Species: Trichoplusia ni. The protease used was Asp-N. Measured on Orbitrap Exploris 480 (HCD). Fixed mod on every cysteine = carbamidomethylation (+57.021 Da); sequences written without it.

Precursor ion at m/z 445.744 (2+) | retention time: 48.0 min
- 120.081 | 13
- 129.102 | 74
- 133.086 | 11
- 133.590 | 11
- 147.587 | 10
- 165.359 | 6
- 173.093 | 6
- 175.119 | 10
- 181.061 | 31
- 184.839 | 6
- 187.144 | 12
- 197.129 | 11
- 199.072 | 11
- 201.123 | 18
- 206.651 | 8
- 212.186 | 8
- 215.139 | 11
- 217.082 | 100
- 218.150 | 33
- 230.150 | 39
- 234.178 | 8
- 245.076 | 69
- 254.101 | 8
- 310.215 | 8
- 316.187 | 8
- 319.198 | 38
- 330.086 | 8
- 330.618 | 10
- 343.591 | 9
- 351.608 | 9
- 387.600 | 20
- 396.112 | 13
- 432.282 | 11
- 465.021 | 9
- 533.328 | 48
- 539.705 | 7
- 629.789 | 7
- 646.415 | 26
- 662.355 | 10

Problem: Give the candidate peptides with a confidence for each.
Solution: DELTLTKA
Match confidence: confident

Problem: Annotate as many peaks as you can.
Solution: y2 (218.15) | y3 (319.20) | y4 (432.28) | y5 (533.33) | y6 (646.42) | b2 (245.08) | y2-NH3 (201.12) | a2 (217.08) | internal LT-CO (187.14) | internal LT-H2O (197.13) | internal LT (215.14) | internal TK (230.15) | internal TLT (316.19)

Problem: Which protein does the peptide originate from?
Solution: Keratin, type I cytoskeletal 10 (KRT10, P13645, Homo sapiens), residues 260 to 267.

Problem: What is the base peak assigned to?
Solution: The peak at m/z 217.082 is assigned to a2, which represents the first 2 residues (DE), charge 1+, minus CO.

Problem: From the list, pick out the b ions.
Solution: b2.